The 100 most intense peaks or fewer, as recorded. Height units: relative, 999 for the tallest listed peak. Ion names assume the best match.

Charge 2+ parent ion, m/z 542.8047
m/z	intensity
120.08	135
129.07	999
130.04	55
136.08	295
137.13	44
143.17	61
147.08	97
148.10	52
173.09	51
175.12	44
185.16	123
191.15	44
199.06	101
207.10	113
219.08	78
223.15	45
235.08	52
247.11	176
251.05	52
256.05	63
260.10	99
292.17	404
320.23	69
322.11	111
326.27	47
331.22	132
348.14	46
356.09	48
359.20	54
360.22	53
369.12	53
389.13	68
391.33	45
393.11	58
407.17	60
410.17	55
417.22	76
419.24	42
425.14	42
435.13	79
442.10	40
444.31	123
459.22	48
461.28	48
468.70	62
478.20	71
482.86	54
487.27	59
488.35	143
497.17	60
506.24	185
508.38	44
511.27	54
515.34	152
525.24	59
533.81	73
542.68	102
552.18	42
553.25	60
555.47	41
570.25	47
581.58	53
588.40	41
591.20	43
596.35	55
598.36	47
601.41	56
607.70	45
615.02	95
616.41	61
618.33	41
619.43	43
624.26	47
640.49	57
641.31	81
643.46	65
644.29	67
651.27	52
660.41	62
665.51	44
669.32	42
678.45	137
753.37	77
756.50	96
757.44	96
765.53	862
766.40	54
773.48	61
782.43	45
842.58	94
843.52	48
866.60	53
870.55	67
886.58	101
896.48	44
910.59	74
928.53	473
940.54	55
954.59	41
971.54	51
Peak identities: a1 (129.07), immonium Y (136.08), y1 (147.08), y2 (260.10), a2 (292.17), b2 (320.23), y3 (331.22), b3-H2O (389.13), b3 (407.17), y4 (444.31), y5 (515.34), b4 (570.25), b5 (641.31), y6 (678.45), y7 (765.53), y7 13C (766.40), y8 (928.53)
Best match: (+57.02)-VYSYALALK
Estimated confidence: 0.85
Calculated monoisotopic mass: 1083.5964 Da
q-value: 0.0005
Organism: Homo sapiens
Neutral mass: 1083.595 Da

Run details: Biological source: Homo sapiens. Conditions of this sample: strain: HEK293 Flp-In T-REx; material: whole cell lysate; medium: SILAC DMEM high glucose with 10% dialyzed FBS; time: 72 h after siRNA transfection; silac mix: TRABD siRNA versus non-targeting siRNA. Digestion protease: trypsin. Which instrument and fragmentation? Orbitrap Ascend and HCD. Expect fragment mass errors of up to 0.5 m/z.